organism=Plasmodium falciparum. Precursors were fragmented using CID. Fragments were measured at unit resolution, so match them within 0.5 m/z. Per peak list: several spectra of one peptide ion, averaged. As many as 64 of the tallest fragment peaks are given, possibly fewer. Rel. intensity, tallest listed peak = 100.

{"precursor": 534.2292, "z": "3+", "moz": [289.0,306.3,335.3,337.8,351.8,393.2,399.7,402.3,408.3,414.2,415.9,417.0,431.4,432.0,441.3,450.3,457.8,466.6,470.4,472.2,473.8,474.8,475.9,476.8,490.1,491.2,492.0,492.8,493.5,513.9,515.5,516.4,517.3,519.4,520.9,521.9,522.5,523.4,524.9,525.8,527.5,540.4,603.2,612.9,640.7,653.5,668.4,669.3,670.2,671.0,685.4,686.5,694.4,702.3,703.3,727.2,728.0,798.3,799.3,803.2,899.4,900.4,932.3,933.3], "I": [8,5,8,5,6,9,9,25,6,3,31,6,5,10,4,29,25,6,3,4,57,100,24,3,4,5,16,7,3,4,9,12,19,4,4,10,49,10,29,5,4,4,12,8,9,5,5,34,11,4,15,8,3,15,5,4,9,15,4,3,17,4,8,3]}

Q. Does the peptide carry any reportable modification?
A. Yes. What should be reported: carbamidomethylation on C5 and oxidation on M12.

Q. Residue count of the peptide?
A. 13 amino acid residues.

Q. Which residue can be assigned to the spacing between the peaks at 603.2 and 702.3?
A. gap=99.1; residue=valine (V); residue mass=99.1

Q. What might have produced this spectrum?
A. VNDNC[Carbamidomethyl]VTEFNNM[Oxidation]K
Match probability: 0.99

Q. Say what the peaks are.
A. 669.3 y5 | 450.3 y7++ | 402.3 b7++ | 457.8 b8-H2O++ | 899.4 y7 | 702.3 b6 | 798.3 y6 | 603.2 b5 | 670.2 y5 isotope | 399.7 y6++ | 393.2 b7-H2O++ | 728.0 b12++ | 932.3 b8 | 351.8 b6++ | 408.3 y3 | 703.3 b6 isotope | 799.3 y6 isotope | 900.4 y7 isotope | 933.3 b8 isotope | 694.4 y11++

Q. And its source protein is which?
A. Cofilin/actin-depolymerizing factor homolog 1 (PFE0165w, Q8I467), residues 7 to 19.